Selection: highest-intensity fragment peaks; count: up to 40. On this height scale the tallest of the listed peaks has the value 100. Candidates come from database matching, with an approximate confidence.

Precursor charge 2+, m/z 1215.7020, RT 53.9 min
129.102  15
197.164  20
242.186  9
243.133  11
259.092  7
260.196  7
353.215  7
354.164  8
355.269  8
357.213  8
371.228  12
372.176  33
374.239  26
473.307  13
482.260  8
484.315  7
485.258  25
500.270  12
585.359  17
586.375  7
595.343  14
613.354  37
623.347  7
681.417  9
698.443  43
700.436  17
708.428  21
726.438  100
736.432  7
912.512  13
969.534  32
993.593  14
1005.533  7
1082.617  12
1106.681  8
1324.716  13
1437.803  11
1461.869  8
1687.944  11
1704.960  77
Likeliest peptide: KLEELLPGIINQLGPDNLVNLK
Chance of being right: 99%
Molecular formula: C110H188N28O33; Calculated monoisotopic mass: 2429.3894 Da; Mass error: +0.0 ppm; Matched intensity: 91%; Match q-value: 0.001; From protein: Nascent polypeptide-associated complex subunit beta (PCOR1329_LOCUS74879, A0ABN9XA52); Observed mass: 2429.389 Da
Interpreted peaks:
129.102: y_1-H2O+
242.186: b_2+
243.133: internal LE
259.092: internal EE
260.196: y_2+
353.215: b_3-H2O+
354.164: internal LEE-H2O
357.213: y_3-NH3+
371.228: b_3+
372.176: internal LEE
374.239: y_3+
473.307: y_4+
482.260: b_4-H2O+
485.258: internal LEEL
500.270: b_4+
585.359: a_5+
595.343: b_5-H2O+
613.354: b_5+
623.347: internal PGIINQ
698.443: a_6+
700.436: y_6+
708.428: b_6-H2O+
726.438: b_6+
912.512: y_8+
969.534: y_9+
993.593: b_9+
1082.617: y_10+
1106.681: b_10+
1324.716: y_12+
1437.803: y_13+
1461.869: b_13+
1687.944: y_16-NH3+
1704.960: y_16+

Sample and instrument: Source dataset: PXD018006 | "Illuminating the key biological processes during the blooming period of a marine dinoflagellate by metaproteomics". Source species: Prorocentrum donghaiense. Experimental condition: material: cells (field phytoplankton); setting: coastal sea, dinoflagellate bloom area; extract: tryptic peptides, high-pH reversed-phase fraction. Enzymatic digestion was performed using trypsin. Instrument used: Q Exactive HF. Fragmentation used: HCD.